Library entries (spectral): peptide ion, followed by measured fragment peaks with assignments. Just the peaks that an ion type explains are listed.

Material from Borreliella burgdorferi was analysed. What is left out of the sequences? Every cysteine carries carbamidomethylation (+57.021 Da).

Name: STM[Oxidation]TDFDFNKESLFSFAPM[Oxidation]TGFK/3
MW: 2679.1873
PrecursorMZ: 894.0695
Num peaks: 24
120.081 700 imm(F)
129.102 807 y1-H2O+
130.086 98 y1-NH3+
147.113 211 y1+
189.087 127 b2+
318.112 91 b3-H2O+
346.144 89 PM[Oxidation]T internal
351.203 131 y3+
452.252 238 y4+
550.232 89 PM[Oxidation]TGF internal
632.342 894 y6-CH4SO+
696.340 999 y6+
703.378 274 y7-CH4SO+
767.377 294 y7+
850.447 180 y8-CH4SO+
914.445 327 y8+
937.479 433 y9-CH4SO+
1001.477 495 y9+
1084.550 303 y10-CH4SO+
1148.547 318 y10+
1197.635 100 y11-CH4SO+
1261.639 99 y11+
1284.668 113 y12-CH4SO+
1348.660 121 y12+
How sure: 0.99

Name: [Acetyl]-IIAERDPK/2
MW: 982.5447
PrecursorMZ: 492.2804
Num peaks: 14
84.081 173 imm(K-NH3)
86.097 999 imm(L/I)
101.108 30 imm(K)
102.055 52 imm(E)
129.102 674 y1-H2O+
130.086 100 y1-NH3+
147.113 247 y1+
226.155 96 y2-H2O+
244.166 640 y2+
515.290 35 y4+
644.337 54 y5+
715.374 239 y6+
740.395 92 b6+
828.458 157 y7+
How sure: 0.99

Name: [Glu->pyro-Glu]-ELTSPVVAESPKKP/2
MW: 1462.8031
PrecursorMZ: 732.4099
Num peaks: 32
116.071 235 y1+
197.129 467 a2+
226.155 599 y2-H2O+
244.166 267 y2+
257.198 135 KK internal
284.161 192 SPV internal
296.197 146 PVV internal
308.161 193 b3-H2O+
313.187 311 SPK internal
326.171 325 b3+
354.250 360 y3-H2O+
395.193 536 b4-H2O+
413.203 187 b4+
441.283 229 SPKK internal
468.781 163 y9-H2O++
469.315 228 y4+
492.246 272 b5-H2O+
510.257 123 b5+
526.313 287 y10++
556.346 203 y5+
569.828 179 y11++
581.330 197 a6+
583.311 156 PVVAES internal
609.326 245 b6+
685.389 127 y6+
708.394 121 b7+
756.427 751 y7+
855.495 738 y8+
936.553 639 y9-H2O+
954.564 202 y9+
1051.616 999 y10+
1348.750 150 b13+
How sure: 0.99

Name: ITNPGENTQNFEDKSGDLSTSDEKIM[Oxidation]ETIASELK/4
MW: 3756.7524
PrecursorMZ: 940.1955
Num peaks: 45
129.102 999 y1-H2O+
130.087 225 y1-NH3+
147.113 454 y1+
155.082 159 PG internal
187.144 643 a2+
197.129 698 b2-H2O+
198.088 236 TN-H2O internal
212.103 188 NP internal
215.139 575 b2+
216.098 278 TN internal
260.197 799 y2+
284.125 319 PGE internal
311.172 663 b3-H2O+
329.183 154 b3+
371.230 178 y3-H2O+
389.241 174 y3+
398.168 379 NPGE internal
476.273 421 y4+
547.311 520 y5+
627.276 211 PGENTQ internal
639.854 149 y11++
660.395 228 y6+
704.376 317 y12++
761.443 321 y7+
805.402 167 y14++
855.929 200 y15++
858.154 276 y31++++
858.405 551 y31++++ isotope
858.656 490 y31++++ 2nd isotope
858.905 654 y31++++ 3rd isotope
890.483 427 y8+
899.446 350 y16++
955.987 257 y17++
973.523 647 y9-CH4SO+
1037.520 751 y9+
1042.011 277 y19++
1053.528 144 y20-CH4SO++
1054.029 222 y20-CH4SO++ isotope
1085.526 333 y20++
1086.609 352 y10-CH4SO+
1111.517 224 y30+++
1143.870 577 y31+++
1149.565 152 y21++
1150.599 666 y10+
1343.743 157 y12-CH4SO+
How sure: 0.99

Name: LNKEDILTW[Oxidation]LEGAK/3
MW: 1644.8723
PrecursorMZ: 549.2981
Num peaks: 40
102.055 105 imm(E)
129.102 558 y1-H2O+
130.086 144 y1-NH3+
147.113 237 y1+
197.128 91 LT-H2O internal
200.139 62 a2+
201.123 72 y2-NH3+
215.139 232 LT internal
218.150 64 y2+
228.134 97 b2+
243.134 129 LE internal
258.145 75 y3-NH3+
275.171 320 y3+
300.156 56 LEG internal
300.653 58 b5++
304.129 129 TW[Oxidation] internal
339.203 65 b3-NH3+
351.185 129 y6-H2O++
358.161 71 EDI internal
373.172 76 KED internal
386.204 125 y4-H2O+
404.214 333 y4+
485.272 76 b4+
486.257 170 KEDI internal
487.215 81 NKED internal
517.299 540 y5+
572.304 58 y10-H2O++
583.274 100 b5-NH3+
600.299 467 b5+
685.387 98 a6+
695.374 64 b6-H2O+
696.360 150 b6-NH3+
701.363 630 y6-H2O+
713.384 671 b6+
719.374 267 y6+
802.411 105 y7-H2O+
820.422 999 y7+
826.468 85 b7+
915.493 71 y8-H2O+
933.506 167 y8+
How sure: 0.99